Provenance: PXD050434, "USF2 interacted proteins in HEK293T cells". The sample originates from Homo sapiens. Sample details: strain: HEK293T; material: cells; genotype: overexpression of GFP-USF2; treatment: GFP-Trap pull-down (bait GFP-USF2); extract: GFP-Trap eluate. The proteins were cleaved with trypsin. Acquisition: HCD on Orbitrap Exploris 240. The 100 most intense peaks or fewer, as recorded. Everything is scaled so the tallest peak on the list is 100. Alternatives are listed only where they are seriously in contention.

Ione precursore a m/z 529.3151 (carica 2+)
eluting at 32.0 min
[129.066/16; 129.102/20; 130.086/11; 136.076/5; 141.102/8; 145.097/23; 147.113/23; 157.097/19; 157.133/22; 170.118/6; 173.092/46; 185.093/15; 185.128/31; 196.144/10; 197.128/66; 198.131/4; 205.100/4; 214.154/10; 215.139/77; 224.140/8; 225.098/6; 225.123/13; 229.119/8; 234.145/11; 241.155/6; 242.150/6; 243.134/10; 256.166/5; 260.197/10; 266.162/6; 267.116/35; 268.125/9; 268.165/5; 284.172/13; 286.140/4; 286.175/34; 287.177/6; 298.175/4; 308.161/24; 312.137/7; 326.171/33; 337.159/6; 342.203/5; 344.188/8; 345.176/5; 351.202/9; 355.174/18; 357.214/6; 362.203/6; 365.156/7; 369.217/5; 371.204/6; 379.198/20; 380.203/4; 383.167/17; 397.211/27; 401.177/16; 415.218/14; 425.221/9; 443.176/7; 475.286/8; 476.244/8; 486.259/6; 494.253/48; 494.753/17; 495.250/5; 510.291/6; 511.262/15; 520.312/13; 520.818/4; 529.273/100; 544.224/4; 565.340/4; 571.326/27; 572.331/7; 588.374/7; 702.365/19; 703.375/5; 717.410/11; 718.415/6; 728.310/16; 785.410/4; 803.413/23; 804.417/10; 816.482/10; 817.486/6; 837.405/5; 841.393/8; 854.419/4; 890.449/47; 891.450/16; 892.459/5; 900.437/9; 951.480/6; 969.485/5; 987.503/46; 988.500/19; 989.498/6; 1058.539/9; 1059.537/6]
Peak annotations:
y1-H2O 129.10
y1-NH3 130.09
y1 147.11
a2 214.15
b2-H2O 224.14
b2-NH3 225.12
y2 234.15
b2 242.15
y5-NH3^2 286.18
y3-H2O 344.19
y3-NH3 345.18
y3 362.20
y4 475.29
prec-H2O^2 520.31
prec-H2O^2 M+1 520.82
b5-H2O 565.34
y5 588.37
y6 717.41
y6 M+1 718.42
y7 816.48
y7 M+1 817.49
ID: QLVEILQSK
Confidence: confident
Formula: C47H84N12O15; Calculated mass: 1056.6179 Da; Mass error: -2.1 ppm; Explained intensity: 15%; Bond coverage: 7 of 8; Protein: Unconventional myosin-Ic (MYO1C, O00159); Measured neutral mass: 1056.616 Da; Cleavage: one end was not made by the enzyme; Residues whose order the peaks leave open: Q1-L2